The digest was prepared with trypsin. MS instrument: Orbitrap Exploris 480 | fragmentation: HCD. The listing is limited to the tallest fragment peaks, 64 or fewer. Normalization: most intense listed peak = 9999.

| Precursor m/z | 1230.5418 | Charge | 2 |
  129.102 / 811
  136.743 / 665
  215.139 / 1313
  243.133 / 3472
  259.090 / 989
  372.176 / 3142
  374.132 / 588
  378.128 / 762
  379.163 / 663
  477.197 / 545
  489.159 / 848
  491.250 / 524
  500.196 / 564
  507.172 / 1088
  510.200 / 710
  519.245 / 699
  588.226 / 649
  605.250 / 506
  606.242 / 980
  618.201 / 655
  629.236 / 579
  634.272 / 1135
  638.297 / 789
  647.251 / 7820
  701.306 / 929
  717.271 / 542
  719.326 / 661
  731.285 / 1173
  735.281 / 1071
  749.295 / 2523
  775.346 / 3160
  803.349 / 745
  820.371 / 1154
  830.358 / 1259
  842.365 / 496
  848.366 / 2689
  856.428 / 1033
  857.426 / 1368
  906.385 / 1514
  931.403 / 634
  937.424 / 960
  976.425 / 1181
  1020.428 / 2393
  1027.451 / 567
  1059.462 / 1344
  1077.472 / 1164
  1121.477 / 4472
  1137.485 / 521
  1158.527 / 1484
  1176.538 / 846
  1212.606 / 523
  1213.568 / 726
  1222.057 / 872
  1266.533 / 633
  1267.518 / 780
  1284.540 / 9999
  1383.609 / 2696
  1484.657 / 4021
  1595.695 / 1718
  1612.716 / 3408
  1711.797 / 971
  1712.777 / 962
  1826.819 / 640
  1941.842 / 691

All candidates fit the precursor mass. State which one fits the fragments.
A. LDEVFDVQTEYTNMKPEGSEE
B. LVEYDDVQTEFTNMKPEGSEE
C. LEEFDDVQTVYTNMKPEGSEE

Answer: C

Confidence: firm
Fragment ions:
647.251	y6
775.346	y7
906.385	y8
1020.428	y9
1121.477	y10
1284.540	y11
1383.609	y12
1484.657	y13
1612.716	y14
1711.797	y15
1826.819	y16
1941.842	y17
243.133	b2
372.176	b3
519.245	b4
634.272	b5
749.295	b6
848.366	b7
976.425	b8
1077.472	b9
1176.538	b10
259.090	y2-H2O
629.236	y6-H2O
1266.533	y11-H2O
1267.518	y11-NH3
1595.695	y14-NH3
731.285	b6-H2O
830.358	b7-H2O
1059.462	b9-H2O
1158.527	b10-H2O
215.139	a2
491.250	a4
820.371	a7
378.128	internal-FDD
379.163	internal-YTN
477.197	internal-FDDV
500.196	internal-PEGSE
507.172	internal-EFDD
510.200	internal-YTNM